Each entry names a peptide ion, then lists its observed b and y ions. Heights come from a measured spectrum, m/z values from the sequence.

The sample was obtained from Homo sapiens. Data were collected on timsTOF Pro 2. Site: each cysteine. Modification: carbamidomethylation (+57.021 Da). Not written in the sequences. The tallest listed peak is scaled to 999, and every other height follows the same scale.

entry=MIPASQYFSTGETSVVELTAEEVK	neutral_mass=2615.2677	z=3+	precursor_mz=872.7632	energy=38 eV
       m/e  Abundance assignment
   676.351        999         y6
  1017.546        648         y9
   288.155        625      y5 2+
  1126.524        618        b10
   413.222        579         b4
   913.457        572     y17 2+
   789.435        557         y7
   504.266        503         y4
   994.989        435     y18 2+
   575.304        420         y5
   628.312        420         b6
   938.444        412         b8
   918.478        336         y8
  1413.635        320        b13
   375.224        267         y3
   791.376        267         b7
  1203.647        244        y11
  1025.476        198         b9
  1116.615        183        y10
$$$$

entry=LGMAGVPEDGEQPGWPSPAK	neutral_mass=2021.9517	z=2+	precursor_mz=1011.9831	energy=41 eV
       m/e  Abundance assignment
  1650.776        999        y16
  1524.679        859        b15
   302.153        609         b3
   499.287        562         y5
  1494.686        312        y14
   529.280        140         b6
$$$$

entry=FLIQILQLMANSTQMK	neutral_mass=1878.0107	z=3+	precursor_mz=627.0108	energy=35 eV
       m/e  Abundance assignment
   507.260        999         y4
   576.281        861     y10 2+
   502.302        826         b4
   856.529        816         b7
   708.334        804         y6
   779.372        758         y7
   910.412        678         y8
   261.160        643         b2
   594.292        563         y5
   753.394        551     y13 2+
  1151.555        540        y10
   615.386        528         b5
  1023.496        436         y9
   728.471        425         b6
   374.244        310         b3
$$$$

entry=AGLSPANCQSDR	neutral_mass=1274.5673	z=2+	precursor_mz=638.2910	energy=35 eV
       m/e  Abundance assignment
   779.310        999         y6
   665.267        959         y5
   242.150        932         b3
   850.347        813         y7
   329.182        733         b4
  1034.432        639         y9
   947.400        386         y8
$$$$

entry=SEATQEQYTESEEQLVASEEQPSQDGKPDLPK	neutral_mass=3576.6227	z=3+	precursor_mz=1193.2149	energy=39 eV
       m/e  Abundance assignment
   591.312        999     y11 2+
   754.446        940         y7
   646.268        656         b6
  1321.127        548     y24 2+
   569.329        519         y5
$$$$

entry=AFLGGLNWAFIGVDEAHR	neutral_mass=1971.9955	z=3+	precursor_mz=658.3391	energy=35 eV
       m/e  Abundance assignment
   512.258        999         y4
   783.374        928         y7
   627.284        868         y5
   332.197        642         b3
   726.353        595         y6
  1043.527        547         y9
   896.458        428         y8
   673.367        285         b7
  1114.564        226        y10
$$$$

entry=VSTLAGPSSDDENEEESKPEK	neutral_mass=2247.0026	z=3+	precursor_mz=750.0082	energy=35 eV
       m/e  Abundance assignment
   888.874        999     y16 2+
   846.420        597         y7
   860.363        376     y15 2+
   288.155        350         b3
   373.208        346         y3
   924.393        277     y17 2+
  1074.974        277     y20 2+
   980.935        268     y18 2+
  1089.506        221         y9
  1448.602        208        y12
   975.463        190         y8
  1218.548        156        y10
   276.155        121         y2
   713.383         87         b8
$$$$

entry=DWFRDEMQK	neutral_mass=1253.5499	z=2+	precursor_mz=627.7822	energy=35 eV
       m/e  Abundance assignment
   650.281        999         y5
   980.393        854         b7
   605.283        699         b4
   275.171        636         y2
   806.383        636         y6
   406.212        581         y3
  1108.452        563         b8
   535.254        545         y4
   302.114        472         b2
   720.310        345         b5
   849.353        300         b6
   953.451         82         y7
$$$$

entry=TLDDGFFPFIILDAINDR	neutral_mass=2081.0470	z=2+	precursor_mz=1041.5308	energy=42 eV
       m/e  Abundance assignment
  1286.710        999        y11
   816.421        787         y7
   404.189        779         y3
   290.146        601         y2
  1042.589        576         y9
   445.193        567         b4
   588.310        542         y5
   893.404        508         b8
   649.283        457         b6
   330.166        398         b3
   929.505        356         y8
   703.337        313         y6
   796.351        237         b7
  1153.556        152        b10
$$$$

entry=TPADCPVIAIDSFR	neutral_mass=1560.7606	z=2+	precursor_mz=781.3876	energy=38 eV
       m/e  Abundance assignment
  1017.573        999         y9
   524.246        708         y4
   642.255        441         b6
   821.452        384         y7
   385.172        358         b4
   708.367        328         y6
   545.202        307         b5
   409.219        297         y3
   741.324        244         b7
   920.520        220         y8
  1153.556        207        b11
   270.145        204         b3
  1038.529        204        b10
  1292.630        204        y11
   637.330        190         y5
  1177.603        180        y10
   322.187        174         y2
  1240.588        170        b12
  1363.667        160        y12
   854.408        144         b8
   925.445        144         b9
$$$$

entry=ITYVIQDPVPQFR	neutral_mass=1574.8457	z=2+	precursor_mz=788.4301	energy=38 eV
       m/e  Abundance assignment
  1029.562        999         b9
   477.271        777         b4
   378.202        677         b3
  1099.589        633         y9
   986.505        611         y8
   590.355        566         b5
   646.367        500         y5
  1198.658        455        y10
$$$$